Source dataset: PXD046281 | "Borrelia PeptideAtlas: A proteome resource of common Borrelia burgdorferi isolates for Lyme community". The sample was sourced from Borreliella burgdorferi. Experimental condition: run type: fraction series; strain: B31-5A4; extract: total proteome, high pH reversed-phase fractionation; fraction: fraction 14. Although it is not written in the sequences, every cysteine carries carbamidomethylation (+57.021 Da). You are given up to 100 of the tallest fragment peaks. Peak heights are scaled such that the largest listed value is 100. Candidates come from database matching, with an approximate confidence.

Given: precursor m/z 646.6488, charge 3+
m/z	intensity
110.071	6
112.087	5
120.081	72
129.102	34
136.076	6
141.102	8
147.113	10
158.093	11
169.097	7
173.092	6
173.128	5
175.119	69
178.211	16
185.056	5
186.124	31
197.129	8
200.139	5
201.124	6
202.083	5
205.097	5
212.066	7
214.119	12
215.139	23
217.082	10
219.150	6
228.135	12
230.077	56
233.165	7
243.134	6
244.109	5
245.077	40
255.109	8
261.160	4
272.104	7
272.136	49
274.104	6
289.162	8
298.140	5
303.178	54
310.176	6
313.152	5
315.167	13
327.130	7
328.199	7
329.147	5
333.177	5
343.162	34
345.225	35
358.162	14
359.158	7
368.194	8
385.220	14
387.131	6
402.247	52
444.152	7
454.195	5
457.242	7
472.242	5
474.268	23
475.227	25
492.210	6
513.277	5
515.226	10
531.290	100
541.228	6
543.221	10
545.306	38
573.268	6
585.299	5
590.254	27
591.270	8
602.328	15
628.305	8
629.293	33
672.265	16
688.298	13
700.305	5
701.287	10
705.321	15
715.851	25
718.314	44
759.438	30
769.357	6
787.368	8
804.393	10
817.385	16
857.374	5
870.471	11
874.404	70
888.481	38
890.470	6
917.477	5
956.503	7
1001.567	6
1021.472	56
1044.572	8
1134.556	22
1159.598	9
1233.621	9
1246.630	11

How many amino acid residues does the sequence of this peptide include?
The peptide is 17 residues long.

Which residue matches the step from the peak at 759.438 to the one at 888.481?
For a gap of 129.043, the match is glutamate (E), with residue mass 129.043.

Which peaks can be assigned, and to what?
112.087 is imm(R-NH3) | 120.081 is imm(F) | 158.093 is y1-NH3 | 175.119 is y1 | 202.083 is a2 | 212.066 is b2-H2O | 230.077 is b2 | 315.167 is a3 | 328.199 is y3-NH3 | 343.162 is b3 | 345.225 is y3 | 359.158 is int(SDGV) | 457.242 is y4-NH3 | 474.268 is y4 | 545.306 is y5 | 715.851 is y13-H2O^2+ | 759.438 is y7 | 870.471 is y8-H2O | 888.481 is y8 | 1044.572 is y10 | 1159.598 is y11 | 1246.630 is y12

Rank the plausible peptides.
- DNLFW[+15.9949]SDGVEITAEGIR [99%]

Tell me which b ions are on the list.
b2 and b3.

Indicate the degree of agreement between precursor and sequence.
The error is +4.1 ppm, given a calculated m/z of 646.6462.